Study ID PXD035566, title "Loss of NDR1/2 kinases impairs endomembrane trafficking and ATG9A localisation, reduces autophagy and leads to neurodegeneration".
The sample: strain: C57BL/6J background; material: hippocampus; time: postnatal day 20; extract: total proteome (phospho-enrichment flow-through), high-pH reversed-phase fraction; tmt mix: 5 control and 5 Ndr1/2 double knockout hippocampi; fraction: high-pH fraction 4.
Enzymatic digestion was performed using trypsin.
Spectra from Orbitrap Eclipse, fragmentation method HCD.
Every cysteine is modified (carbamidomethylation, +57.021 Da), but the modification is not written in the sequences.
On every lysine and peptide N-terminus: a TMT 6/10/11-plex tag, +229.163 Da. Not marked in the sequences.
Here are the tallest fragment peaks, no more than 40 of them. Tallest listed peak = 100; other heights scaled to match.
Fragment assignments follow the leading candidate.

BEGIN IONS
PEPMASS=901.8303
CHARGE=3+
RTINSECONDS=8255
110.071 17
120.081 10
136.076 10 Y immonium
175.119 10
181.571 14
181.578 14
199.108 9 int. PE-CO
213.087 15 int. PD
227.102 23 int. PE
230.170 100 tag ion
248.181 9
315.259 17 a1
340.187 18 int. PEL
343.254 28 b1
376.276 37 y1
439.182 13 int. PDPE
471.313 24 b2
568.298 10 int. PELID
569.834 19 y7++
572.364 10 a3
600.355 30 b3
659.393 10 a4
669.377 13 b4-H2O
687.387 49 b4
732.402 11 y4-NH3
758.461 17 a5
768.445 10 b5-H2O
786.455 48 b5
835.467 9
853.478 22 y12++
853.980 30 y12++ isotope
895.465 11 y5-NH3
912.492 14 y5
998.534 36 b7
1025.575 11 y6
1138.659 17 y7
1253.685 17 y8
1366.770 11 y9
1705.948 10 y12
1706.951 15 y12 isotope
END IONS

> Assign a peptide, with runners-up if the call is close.
1. LQESVPDPELIDLIYCGRK | 99%

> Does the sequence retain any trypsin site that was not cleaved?
1 missed, following R18.

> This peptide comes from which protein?
Ubiquitin-like protein 7 (Ubl7, Q91W67), residues 51 to 69.

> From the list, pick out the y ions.
y1, y5, y6, y7, y8, y9 and y12.